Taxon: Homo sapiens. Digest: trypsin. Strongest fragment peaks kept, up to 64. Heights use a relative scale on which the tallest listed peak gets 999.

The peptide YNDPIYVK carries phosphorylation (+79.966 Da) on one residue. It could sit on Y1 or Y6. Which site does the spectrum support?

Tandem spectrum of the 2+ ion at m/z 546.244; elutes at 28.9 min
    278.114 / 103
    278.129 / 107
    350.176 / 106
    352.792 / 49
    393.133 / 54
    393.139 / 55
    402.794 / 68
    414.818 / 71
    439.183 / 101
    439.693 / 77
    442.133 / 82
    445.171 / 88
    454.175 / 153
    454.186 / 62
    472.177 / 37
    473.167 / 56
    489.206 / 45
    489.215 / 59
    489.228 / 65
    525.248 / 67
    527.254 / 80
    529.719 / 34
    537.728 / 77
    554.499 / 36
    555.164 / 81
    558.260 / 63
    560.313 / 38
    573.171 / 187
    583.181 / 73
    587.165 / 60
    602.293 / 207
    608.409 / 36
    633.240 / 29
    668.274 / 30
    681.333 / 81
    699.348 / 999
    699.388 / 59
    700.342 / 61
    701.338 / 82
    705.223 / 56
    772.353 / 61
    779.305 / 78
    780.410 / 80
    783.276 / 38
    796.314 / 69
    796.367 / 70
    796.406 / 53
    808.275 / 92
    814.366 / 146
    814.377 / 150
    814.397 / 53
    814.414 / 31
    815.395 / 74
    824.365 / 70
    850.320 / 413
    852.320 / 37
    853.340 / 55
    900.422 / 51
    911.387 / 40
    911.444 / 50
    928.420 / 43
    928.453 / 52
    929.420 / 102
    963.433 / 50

There is a fit between y4 at 602.293, y5 at 699.348 and y6 at 814.377 and Y6, and none between y4 at 602.293, y5 at 699.348 and y6 at 814.377 and Y1. Modified at Y6: YNDPIY[+79.9663]VK.

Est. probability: 0.99
Peak labels:
  489.215 y3
  602.293 y4
  699.348 y5
  350.176 y5 2+
  814.377 y6
  928.420 y7
  278.114 b2
  393.139 b3
  796.367 y6-H2O
  911.387 y7-NH3
  472.177 b4-H2O
  473.167 b4-NH3
  537.728 parent-NH3 2+
  454.175 int. PIY[+79.9663]